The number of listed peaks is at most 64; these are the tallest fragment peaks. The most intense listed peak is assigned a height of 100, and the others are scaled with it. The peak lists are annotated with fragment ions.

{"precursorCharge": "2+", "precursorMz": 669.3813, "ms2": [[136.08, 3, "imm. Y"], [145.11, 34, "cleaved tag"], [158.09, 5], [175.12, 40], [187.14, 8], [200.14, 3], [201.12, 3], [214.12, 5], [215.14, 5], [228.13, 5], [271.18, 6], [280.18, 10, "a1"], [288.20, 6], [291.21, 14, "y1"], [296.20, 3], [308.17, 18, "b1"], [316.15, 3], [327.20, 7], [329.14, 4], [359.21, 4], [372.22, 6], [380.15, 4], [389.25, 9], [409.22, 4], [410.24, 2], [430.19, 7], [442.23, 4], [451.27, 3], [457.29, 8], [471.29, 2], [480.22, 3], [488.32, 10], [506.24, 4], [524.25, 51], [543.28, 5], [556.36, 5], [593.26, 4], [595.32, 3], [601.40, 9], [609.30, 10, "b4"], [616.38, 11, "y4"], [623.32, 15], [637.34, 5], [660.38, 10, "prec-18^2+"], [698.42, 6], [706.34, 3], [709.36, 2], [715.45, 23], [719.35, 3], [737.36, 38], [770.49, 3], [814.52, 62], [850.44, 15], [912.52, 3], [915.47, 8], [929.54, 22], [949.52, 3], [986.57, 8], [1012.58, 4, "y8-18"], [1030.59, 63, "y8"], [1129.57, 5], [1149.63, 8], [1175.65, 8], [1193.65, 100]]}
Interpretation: (+144.10)-YSVDIPLDK(+144.10)
Match confidence: low, 60%

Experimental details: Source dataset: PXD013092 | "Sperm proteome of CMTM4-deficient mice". The sample originates from Mus musculus. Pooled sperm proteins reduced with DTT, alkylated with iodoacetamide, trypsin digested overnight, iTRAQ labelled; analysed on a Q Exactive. Conditions of this sample: material: sperm; itraq mix: Cmtm4 knockout and wild type. The peptides result from digestion with trypsin. The spectra were recorded on Q Exactive.